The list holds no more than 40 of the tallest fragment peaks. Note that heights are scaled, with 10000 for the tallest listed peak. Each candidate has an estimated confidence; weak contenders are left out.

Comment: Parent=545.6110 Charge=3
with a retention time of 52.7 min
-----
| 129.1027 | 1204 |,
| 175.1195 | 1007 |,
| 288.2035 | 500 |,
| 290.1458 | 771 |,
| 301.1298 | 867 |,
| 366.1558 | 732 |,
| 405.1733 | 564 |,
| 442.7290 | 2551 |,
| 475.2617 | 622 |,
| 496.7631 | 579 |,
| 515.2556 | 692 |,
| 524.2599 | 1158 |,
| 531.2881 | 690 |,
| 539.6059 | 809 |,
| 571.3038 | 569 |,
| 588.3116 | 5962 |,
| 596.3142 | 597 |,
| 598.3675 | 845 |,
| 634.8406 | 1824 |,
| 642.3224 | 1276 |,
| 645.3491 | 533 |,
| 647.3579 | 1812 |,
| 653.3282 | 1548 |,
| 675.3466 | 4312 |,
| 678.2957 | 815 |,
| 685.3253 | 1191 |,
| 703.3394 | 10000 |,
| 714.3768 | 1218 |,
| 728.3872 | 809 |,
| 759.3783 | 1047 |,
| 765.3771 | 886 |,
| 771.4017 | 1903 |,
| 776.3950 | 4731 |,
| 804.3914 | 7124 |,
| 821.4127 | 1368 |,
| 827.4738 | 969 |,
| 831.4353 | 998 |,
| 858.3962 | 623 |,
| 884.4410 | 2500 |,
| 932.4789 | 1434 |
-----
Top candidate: LRFEEEKDGGGLER
Posterior probability: 90%
Alternative assignments: none in contention
Molecular formula: C69H111N21O25
Calculated monoisotopic mass: 1633.8060 Da
Precursor error: +3.2 ppm
Matched intensity: 58%
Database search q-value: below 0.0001
Protein match: FACT complex subunit (BN1205_052330, A0A125YHC5)
Protein positions: 630-643
Organism: Toxoplasma gondii
Observed mass: 1633.811 Da
Fragment ions: y1 = 175.1195, b8-H2O²⁺ = 515.2556, b8²⁺ = 524.2599, y5 = 531.2881, precursor-H2O³⁺ = 539.6059, y6 = 588.3116, b5 = 675.3466, y7-H2O = 685.3253, y7 = 703.3394, a6 = 776.3950, b6 = 804.3914, y8 = 831.4353, b7 = 932.4789

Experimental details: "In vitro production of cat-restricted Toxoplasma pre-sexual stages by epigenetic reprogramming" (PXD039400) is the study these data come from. The study covers Homo sapiens and Toxoplasma gondii RH. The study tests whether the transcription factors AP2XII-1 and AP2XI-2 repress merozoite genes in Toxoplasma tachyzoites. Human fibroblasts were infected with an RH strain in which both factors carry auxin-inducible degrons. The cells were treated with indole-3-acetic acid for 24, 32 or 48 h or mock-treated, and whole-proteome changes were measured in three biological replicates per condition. Infected human fibroblasts were lysed in cell lysis buffer. Proteins were stacked on a NuPAGE gel and digested in-gel with trypsin. NanoLC-MS/MS used a 200 cm µPAC column, a 360-min gradient and a Q Exactive HF. Sample conditions: strain: RH AP2XII-1 mAID / AP2XI-2 mAID; material: infected human foreskin fibroblast cells; genotype: AP2XII-1 and AP2XI-2 conditional double knockdown (auxin-inducible degron); treatment: indole-3-acetic acid (AP2 depletion); time: 48 h; medium: DMEM with 10% fetal bovine serum. Enzyme used for proteolysis: trypsin. Measurements were performed with Q Exactive HF as the instrument.